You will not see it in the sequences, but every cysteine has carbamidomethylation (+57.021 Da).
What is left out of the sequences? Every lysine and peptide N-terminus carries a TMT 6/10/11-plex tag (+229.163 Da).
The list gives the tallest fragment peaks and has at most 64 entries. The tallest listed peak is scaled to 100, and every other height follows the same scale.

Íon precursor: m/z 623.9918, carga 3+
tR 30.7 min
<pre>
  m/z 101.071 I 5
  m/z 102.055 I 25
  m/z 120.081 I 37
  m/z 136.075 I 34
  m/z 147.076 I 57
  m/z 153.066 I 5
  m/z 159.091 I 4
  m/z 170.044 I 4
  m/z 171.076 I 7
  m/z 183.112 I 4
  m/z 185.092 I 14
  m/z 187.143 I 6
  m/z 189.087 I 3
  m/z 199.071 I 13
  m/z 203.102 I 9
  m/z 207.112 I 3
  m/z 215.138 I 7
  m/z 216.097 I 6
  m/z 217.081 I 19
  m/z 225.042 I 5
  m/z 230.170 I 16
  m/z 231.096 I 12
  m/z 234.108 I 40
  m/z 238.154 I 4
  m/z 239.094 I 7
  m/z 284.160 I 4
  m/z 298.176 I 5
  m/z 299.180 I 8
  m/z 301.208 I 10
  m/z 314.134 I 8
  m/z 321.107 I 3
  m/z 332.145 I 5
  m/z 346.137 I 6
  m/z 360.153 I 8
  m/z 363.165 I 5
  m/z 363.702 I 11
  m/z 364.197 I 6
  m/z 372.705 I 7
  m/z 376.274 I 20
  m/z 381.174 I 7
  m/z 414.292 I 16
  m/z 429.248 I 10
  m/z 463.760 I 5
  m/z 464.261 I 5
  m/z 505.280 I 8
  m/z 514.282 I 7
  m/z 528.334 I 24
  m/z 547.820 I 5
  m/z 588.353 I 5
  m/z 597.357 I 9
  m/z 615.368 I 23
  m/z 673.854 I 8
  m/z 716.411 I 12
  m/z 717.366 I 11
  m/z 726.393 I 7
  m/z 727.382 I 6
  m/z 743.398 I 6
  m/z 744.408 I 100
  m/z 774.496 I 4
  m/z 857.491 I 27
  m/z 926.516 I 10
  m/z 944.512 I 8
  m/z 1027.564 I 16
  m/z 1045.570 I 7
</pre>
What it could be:
  AINSELSTLTTEFSQ	firm
Modified residues: only the fixed ones; Calculated mass: 1868.9570 Da; Error: -1.8 ppm; Intensity explained: 70%; Cleavages seen: 11 of 14; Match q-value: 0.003; Termini: one end was not made by the enzyme; Order taken from the database: L9-E12
Ions assigned: 101.071 is imm Q; 102.055 is imm E; 120.081 is imm F; 147.076 is y1; 171.076 is internal ST-H2O; 185.092 is internal TT-H2O; 187.143 is internal TL-CO; 189.087 is internal ST; 203.102 is internal TT; 215.138 is internal TL; 216.097 is y2-H2O; 217.081 is y2-NH3; 230.170 is tag ion; 231.096 is internal TE; 234.108 is y2; 301.208 is b1; 314.134 is internal TTE-H2O; 332.145 is internal TTE; 363.165 is y3-H2O; 381.174 is y3; 414.292 is b2; 528.334 is b3; 597.357 is b4-H2O; 615.368 is b4; 716.411 is a5; 726.393 is b5-H2O; 727.382 is b5-NH3; 744.408 is b5; 857.491 is b6; 926.516 is b7-H2O; 944.512 is b7; 1027.564 is b8-H2O; 1045.570 is b8

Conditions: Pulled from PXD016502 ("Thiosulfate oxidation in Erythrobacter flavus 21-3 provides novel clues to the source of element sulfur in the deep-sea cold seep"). Source organism: Qipengyuania flava. The study asks how the cold-seep bacterium Erythrobacter flavus 21-3, which lacks the Sox complex, oxidises thiosulfate and makes zero-valent sulfur. TMT proteomics compared cells grown in 2216E medium with or without 40 mM thiosulfate, harvested at 18 h and 36 h, in three biological replicates. Candidate genes were then tested with knockout mutants. Experimental condition: strain: 21-3; genome: CP032228; material: cells; genotype: wild type; medium: 2216E marine broth in artificial seawater. Enzymatic digestion was performed using trypsin. MS2 spectra: HCD, acquired on Q Exactive Plus.